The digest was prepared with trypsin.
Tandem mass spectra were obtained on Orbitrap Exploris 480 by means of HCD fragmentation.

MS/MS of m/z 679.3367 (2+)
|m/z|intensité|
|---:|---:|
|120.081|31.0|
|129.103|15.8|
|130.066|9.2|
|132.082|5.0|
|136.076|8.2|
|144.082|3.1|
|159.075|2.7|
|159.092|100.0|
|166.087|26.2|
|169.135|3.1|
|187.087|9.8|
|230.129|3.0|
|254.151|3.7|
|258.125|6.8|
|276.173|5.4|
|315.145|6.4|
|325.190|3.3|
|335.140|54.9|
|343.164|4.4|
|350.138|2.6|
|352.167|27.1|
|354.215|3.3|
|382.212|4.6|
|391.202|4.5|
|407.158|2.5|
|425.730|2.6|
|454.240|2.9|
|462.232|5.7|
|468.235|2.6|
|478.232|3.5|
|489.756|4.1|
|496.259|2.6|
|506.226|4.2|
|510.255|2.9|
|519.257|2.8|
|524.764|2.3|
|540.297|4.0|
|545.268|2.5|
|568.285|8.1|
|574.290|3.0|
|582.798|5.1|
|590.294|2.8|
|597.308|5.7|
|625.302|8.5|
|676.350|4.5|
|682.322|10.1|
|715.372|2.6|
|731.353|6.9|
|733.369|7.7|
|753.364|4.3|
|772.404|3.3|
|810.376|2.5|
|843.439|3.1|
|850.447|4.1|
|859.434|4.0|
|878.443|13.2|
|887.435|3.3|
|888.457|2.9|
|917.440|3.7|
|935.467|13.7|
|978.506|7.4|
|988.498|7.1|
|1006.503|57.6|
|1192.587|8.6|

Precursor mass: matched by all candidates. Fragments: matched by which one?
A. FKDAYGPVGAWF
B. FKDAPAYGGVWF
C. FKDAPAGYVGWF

Best fit: A
How many b and y ions does each candidate match? 14 for A, 7 for B and 7 for C.

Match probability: 0.99
Marked peaks: 166.09 = y1, 352.17 = y2, 676.35 = y6, 733.37 = y7, 276.17 = b2, 391.20 = b3, 462.23 = b4, 625.30 = b5, 682.32 = b6, 878.44 = b8, 935.47 = b9, 468.24 = b9^2, 1006.50 = b10, 1192.59 = b11, 988.50 = b10-H2O, 597.31 = a5, 850.45 = a8, 978.51 = a10, 230.13 = internal AW-CO, 254.15 = internal GPV, 258.13 = internal AW, 315.15 = internal GAW, 325.19 = internal PVGA, 350.14 = internal DAY, 407.16 = internal DAYG, 478.23 = internal KDAY, 120.08 = immonium F, 136.08 = immonium Y, 159.09 = immonium W